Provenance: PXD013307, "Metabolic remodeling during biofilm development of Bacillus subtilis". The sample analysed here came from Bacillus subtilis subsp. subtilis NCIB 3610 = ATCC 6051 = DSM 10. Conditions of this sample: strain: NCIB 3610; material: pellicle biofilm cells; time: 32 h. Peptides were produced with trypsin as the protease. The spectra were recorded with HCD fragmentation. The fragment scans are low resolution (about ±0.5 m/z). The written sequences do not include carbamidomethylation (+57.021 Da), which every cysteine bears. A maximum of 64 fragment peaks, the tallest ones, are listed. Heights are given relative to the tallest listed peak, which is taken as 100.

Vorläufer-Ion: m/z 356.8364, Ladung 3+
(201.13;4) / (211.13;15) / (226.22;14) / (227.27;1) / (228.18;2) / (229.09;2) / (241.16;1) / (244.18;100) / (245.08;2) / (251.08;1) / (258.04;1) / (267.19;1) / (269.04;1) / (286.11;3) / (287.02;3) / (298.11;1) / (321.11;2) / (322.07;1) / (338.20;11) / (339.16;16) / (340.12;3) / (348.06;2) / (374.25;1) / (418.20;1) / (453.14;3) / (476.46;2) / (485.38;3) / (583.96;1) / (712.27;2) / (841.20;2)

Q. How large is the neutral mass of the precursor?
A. Computed: 1067.487 Da. Method: (m/z − 1.00728) × 3.

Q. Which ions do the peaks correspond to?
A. {"338.20": "y2", "453.14": "y3", "712.27": "y6", "841.20": "y7", "485.38": "y8++", "211.13": "b2-NH3", "339.16": "b3-H2O"}

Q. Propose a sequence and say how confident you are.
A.
  VKEGSDDYR (confidence 0.99)